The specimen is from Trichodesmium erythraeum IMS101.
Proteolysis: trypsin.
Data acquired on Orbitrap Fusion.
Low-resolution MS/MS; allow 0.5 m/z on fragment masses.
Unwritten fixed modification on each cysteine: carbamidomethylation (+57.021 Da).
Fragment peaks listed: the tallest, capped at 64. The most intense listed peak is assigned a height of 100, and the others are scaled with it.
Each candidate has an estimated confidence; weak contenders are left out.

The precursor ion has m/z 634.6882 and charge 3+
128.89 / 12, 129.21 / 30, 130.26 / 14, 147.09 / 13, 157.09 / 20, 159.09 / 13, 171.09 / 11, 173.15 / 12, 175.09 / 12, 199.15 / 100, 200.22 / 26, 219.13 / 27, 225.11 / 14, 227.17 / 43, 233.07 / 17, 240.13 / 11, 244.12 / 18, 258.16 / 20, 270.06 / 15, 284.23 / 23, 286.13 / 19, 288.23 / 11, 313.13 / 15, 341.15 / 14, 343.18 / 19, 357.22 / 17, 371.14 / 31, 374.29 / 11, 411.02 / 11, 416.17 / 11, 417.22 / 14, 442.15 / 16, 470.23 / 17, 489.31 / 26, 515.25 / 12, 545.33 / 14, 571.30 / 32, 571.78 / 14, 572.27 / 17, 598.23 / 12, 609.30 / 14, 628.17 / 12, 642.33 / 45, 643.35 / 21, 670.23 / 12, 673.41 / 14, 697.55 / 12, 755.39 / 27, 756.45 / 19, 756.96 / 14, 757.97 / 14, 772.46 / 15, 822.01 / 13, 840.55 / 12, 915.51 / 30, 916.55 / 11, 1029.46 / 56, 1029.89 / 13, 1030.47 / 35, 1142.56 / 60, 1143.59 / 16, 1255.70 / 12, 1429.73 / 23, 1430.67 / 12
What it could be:
1. IIFVSSLLNCLATVSHK 99%
Formula: C86H144N22O24S; Theoretical neutral mass: 1901.0445 Da; Bond coverage: 14 of 16; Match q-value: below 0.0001; Source protein: Conserved hypothetical protein CHP03032 domain-containing protein (Tery_0317, Q119N2); Measured neutral mass: 1901.043 Da
Matched peaks: {"y1": 147.09, "a2": 199.15, "b2": 227.17, "y2": 284.23, "y5²⁺": 286.13, "y3": 371.14, "b3": 374.29, "y4": 470.23, "y9²⁺": 515.25, "y5": 571.30, "y10²⁺": 571.78, "y6": 642.33, "y6 isotope": 643.35, "y7": 755.39, "y8": 915.51, "y8 isotope": 916.55, "y9": 1029.46, "y10": 1142.56, "y10 isotope": 1143.59, "y11": 1255.70, "y13": 1429.73, "y13 isotope": 1430.67}